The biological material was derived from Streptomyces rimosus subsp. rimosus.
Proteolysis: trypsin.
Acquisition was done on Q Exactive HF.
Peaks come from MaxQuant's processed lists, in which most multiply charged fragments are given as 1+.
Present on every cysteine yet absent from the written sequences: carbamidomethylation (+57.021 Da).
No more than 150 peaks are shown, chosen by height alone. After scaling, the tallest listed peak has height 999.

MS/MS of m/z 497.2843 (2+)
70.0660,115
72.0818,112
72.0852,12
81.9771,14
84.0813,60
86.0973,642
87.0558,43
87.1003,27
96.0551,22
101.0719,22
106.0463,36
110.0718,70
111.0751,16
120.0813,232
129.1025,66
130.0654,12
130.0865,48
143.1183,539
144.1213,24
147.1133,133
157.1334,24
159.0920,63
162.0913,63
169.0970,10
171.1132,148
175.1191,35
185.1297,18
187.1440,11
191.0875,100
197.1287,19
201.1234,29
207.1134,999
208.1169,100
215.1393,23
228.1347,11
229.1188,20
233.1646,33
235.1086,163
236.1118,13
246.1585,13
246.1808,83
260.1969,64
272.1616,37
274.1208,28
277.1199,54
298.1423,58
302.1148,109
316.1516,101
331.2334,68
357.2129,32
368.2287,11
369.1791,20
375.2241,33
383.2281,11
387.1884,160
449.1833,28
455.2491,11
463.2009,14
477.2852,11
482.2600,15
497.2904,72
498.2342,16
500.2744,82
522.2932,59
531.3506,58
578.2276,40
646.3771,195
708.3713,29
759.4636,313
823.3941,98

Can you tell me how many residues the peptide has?
9 amino acid residues.

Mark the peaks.
84.0813 immonium K-17
86.0973 immonium L/I
87.1003 immonium L/I M+1
120.0813 immonium F
129.1025 y1-18
130.0865 y1-17
147.1133 y1
157.1334 internal LA-28
185.1297 internal LA
201.1234 internal SL
207.1134 a2
208.1169 a2 M+1
229.1188 internal LD
235.1086 b2
236.1118 b2 M+1
260.1969 y2
272.1616 internal SLA
298.1423 internal LDS-18
316.1516 internal LDS
331.2334 y3
387.1884 internal DSLA
531.3506 y5
646.3771 y6
759.4636 y7

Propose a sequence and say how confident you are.
SFLDSLAIK
Certainty: 99%

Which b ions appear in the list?
b2.

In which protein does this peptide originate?
Chorismate synthase (aroC, A0ABY3ZBI2), residues 386 to 394.

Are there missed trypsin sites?
No site was missed.